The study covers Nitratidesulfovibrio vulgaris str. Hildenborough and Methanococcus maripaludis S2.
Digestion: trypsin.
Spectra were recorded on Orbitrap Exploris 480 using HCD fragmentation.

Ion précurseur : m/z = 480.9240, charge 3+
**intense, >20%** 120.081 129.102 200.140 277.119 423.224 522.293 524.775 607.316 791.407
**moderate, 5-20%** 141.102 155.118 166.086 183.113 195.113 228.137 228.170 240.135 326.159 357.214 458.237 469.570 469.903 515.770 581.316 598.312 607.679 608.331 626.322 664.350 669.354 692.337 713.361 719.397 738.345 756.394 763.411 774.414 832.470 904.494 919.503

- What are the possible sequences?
  NISRVDSFVKEF
Estimated confidence: very strong

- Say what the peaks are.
  y1	166.086
y3	423.224
y4	522.293
y6	756.394
y10(2+)	607.316
b2	228.137
y2-H2O	277.119
y10-H2O(2+)	598.312
a2	200.140
internal-VK	228.170
internal-VKE	357.214
internal-SRVD	458.237
immonium F	120.081

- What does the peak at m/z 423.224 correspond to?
  Identity of m/z 423.224: y3 - the last 3 residues (KEF), charge 1+.